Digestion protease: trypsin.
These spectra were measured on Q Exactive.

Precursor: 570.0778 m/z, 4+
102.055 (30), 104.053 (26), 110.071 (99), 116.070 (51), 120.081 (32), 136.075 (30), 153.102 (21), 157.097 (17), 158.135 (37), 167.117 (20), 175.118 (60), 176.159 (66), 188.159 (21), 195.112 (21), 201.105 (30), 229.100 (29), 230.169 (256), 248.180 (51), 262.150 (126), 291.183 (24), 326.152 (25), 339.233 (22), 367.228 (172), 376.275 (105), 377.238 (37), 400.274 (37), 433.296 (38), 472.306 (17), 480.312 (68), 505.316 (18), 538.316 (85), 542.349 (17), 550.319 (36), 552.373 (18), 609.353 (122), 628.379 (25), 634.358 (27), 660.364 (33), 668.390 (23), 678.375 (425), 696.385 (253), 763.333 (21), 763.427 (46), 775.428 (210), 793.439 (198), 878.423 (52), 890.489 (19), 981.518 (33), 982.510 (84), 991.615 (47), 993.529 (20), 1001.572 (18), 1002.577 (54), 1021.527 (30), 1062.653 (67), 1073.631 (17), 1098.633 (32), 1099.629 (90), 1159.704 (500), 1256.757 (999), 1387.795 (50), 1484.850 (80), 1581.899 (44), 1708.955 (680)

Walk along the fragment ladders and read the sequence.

Given a precursor m/z of 570.0778 and a charge of 4+, the neutral mass equals 2276.282 Da.

With water plus a proton (19.018) as the starting point, the y ladder from the C-terminus reads:
y1 376.275: +357.257 = K(+229.16)
y2 505.316: +129.041 = E
y3 634.358: +129.042 = E
y4 991.615: +357.257 = K(+229.16)
y5 1062.653: +71.038 = A
y6 1159.704: +97.051 = P
y7 1256.757: +97.053 = P
y8 1387.795: +131.038 = M
y9 1484.850: +97.055 = P
y10 1581.899: +97.049 = P
Difference between MH+ and the last y ion: 695.39 = a stretch of undetermined residues

Stepping through the b ions from the N-terminus, beginning from a proton (1.007):
b1 367.228: +366.221 = H with the terminal +229.16
b2 480.312: +113.084 = L/I
b3 609.353: +129.041 = E
b4 696.385: +87.032 = S
b5 793.439: +97.054 = P
b6 890.489: +97.050 = P
b7 1021.527: +131.038 = M

The matched peptide reads (+229.16)-HLESPPMPPAK(+229.16)EEK(+229.16) and has a calculated mass of 2276.281 Da. The ladders do not distinguish L from I.

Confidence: 99%
Ion assignments: {"y1": 376.275, "y2": 505.316, "y3": 634.358, "y4": 991.615, "y5": 1062.653, "y6": 1159.704, "y7": 1256.757, "y8": 1387.795, "y9": 1484.850, "y10": 1581.899, "b1": 367.228, "b2": 480.312, "b3": 609.353, "b4": 696.385, "b5": 793.439, "b6": 890.489, "b7": 1021.527, "b4-H2O": 678.375, "b5-H2O": 775.428, "a1": 339.233, "a4": 668.390, "a7": 993.529, "PP-CO internal": 167.117, "PP internal": 195.112, "PM-CO internal": 201.105, "PM internal": 229.100, "PPM internal": 326.152, "imm E": 102.055, "imm M": 104.053, "imm H": 110.071, "whole tag": 230.169}